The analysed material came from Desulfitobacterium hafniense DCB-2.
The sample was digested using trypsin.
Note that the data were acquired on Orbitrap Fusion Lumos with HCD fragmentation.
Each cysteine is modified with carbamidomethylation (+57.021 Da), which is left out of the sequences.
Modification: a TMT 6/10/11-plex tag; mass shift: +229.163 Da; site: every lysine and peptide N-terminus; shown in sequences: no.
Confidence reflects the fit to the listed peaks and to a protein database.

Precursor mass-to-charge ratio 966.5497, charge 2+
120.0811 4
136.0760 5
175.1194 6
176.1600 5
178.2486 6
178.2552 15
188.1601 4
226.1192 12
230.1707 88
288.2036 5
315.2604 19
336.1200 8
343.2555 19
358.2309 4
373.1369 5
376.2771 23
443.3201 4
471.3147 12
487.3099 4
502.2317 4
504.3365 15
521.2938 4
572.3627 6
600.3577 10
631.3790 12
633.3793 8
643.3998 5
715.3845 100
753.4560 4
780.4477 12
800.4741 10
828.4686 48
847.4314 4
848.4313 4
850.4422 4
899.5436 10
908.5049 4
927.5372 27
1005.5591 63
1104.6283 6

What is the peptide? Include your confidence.
IQEDLVPQFEQK, 99%

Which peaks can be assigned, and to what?
120.0811 (imm F), 226.1192 (internal PQ), 230.1707 (tag ion), 315.2604 (a1), 343.2555 (b1), 373.1369 (internal QED), 376.2771 (y1), 443.3201 (a2), 471.3147 (b2), 487.3099 (y2-NH3), 502.2317 (internal PQFE), 504.3365 (y2), 572.3627 (a3), 600.3577 (b3), 633.3793 (y3), 715.3845 (b4), 780.4477 (y4), 800.4741 (a5), 828.4686 (b5), 899.5436 (a6), 908.5049 (y5), 927.5372 (b6), 1005.5591 (y6), 1104.6283 (y7)